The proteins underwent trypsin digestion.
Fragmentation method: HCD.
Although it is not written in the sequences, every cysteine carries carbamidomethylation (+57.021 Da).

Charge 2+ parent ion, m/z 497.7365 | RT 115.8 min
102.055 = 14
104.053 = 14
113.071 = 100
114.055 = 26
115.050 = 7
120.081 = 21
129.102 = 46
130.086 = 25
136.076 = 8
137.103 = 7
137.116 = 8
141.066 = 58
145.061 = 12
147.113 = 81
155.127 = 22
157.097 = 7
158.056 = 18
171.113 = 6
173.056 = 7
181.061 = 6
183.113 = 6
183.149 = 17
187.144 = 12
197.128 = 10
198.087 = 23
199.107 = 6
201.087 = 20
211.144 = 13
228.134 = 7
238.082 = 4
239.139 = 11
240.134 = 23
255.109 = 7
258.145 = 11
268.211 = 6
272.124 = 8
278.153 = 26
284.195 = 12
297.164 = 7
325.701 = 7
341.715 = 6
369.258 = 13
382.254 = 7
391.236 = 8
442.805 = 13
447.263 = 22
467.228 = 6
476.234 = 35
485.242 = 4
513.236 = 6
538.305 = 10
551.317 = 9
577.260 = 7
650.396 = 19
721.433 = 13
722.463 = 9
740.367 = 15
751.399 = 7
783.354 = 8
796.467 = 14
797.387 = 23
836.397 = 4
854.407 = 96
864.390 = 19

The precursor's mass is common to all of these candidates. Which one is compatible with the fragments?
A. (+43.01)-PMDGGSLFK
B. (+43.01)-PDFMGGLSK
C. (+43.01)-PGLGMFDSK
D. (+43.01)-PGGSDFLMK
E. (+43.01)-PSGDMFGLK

Option D. Matched b and y fragment ions: 4 for A, 3 for B, 5 for C, 10 for D and 3 for E.

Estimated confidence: confident, 99%
Peak annotations: 147.11 y1+ +K, 278.15 y2+ +M, 391.24 y3+ +L, 538.31 y4+ +F, 740.37 y6+ +SD, 797.39 y7+ +G, 854.41 y8+ +G, 141.07 b1+ +(+43.01)-P, 198.09 b2+ +G, 255.11 b3+ +G, 129.10 y1-H2O+, 130.09 y1-NH3+, 836.40 y8-H2O+, 113.07 a1+, 115.05 internal GG, 145.06 internal GS, 104.05 M immonium, 120.08 F immonium